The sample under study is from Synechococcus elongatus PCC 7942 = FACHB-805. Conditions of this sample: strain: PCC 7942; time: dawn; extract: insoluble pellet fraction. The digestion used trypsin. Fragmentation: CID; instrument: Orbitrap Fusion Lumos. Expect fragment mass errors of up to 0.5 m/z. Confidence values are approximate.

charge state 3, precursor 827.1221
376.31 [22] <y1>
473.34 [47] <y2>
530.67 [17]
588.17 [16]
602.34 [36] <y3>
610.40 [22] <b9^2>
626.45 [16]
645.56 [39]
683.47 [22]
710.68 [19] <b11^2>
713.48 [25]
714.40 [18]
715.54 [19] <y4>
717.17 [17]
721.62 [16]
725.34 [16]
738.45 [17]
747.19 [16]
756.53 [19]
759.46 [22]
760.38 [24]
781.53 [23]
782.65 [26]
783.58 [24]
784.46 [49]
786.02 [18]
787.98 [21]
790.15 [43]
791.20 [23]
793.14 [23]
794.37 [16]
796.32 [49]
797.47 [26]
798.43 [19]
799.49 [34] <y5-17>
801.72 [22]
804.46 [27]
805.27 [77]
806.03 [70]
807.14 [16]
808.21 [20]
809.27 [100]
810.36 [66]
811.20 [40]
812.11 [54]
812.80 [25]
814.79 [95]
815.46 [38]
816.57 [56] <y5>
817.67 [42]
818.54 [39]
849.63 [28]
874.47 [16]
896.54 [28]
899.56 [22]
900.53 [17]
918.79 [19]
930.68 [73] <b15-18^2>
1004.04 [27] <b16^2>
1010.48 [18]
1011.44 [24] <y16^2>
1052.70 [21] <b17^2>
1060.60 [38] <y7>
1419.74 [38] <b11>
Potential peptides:
1. [TMT6plex]-TQEAVQGYIAEPFTIEPK[TMT6plex]: 99%
Calculated mass: 2478.3412 Da
Intensity explained: 24%
Protein: Threonine synthase (Synpcc7942_1782, Q31MA7)
Residues: 389-406
Organism: Synechococcus elongatus
Residues the ladder does not order: T1-Q2, E3-I9, A10-E11, P12-F13